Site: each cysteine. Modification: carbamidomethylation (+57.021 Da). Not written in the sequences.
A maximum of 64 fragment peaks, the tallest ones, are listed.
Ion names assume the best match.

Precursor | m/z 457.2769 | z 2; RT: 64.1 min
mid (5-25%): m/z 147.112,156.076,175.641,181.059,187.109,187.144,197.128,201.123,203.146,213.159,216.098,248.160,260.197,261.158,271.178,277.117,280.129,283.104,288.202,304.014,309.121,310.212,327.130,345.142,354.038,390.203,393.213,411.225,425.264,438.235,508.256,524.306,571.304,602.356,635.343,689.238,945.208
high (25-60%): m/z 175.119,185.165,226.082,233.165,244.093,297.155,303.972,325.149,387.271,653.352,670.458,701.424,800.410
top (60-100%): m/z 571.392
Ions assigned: 175.119 is y1, 288.202 is y2, 387.271 is y3, 571.392 is y5, 670.458 is y6, 244.093 is b2, 271.178 is y2-NH3, 226.082 is b2-H2O, 325.149 is b3-H2O, 438.235 is b4-H2O, 216.098 is a2
Matches:
1) ENVLAVIR [almost certain, 99%]
Modified residues: none; Molecular formula: C40H72N12O12; Calculated monoisotopic mass: 912.5393 Da; Error: -0.0 ppm; Protein match: Cochlin (COCH, Q5EA64); Residues: 428-435; Organism: Bos taurus; Measured neutral mass: 912.539 Da; Residues the ladder does not order: E1-N2, L4-A5
Probable co-eluting peptide: LFELYTK (2+, m/z 457.26): 147.112 is y1, 248.160 is y2, 261.158 is b2, 390.203 is b3, 411.225 is y3, 524.306 is y4, 653.352 is y5

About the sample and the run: Source species: Bos taurus. Conditions of this sample: material: hypothalamic arcuate nucleus. The digest was prepared with trypsin. Peptides were fragmented with HCD and the spectra were recorded on Q Exactive HF.